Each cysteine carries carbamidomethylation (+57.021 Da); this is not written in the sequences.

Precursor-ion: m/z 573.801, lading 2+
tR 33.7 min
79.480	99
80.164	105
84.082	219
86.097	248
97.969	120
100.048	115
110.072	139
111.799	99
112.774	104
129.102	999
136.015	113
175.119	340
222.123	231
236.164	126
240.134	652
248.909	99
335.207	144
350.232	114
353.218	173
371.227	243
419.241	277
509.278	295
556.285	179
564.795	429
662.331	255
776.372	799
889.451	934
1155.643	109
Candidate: EKLNNEIMR (almost certain)
Modified residues: none
Molecular formula: C47H83N15O16S
Calculated mass: 1145.5863 Da
Cleavages seen: 6 of 8
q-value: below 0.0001
Precursor neutral mass: 1145.587 Da
Interpreted peaks:
  84.082 Imm-K-NH3
  86.097 Imm-L/I
  175.119 y1
  240.134 b2-H2O
  353.218 b3-H2O
  371.227 b3
  419.241 y3
  509.278 y8^2
  564.795 precursor-H2O^2
  662.331 y5
  776.372 y6
  889.451 y7

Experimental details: This one is from Bacillus atrophaeus ATCC 9372. Sample details: strain: ATCC 9372; material: spores; extract: SDS-PAGE single band, trypsin digest. Enzymatic digestion was performed using trypsin. For these measurements the instrument was Q Exactive HF.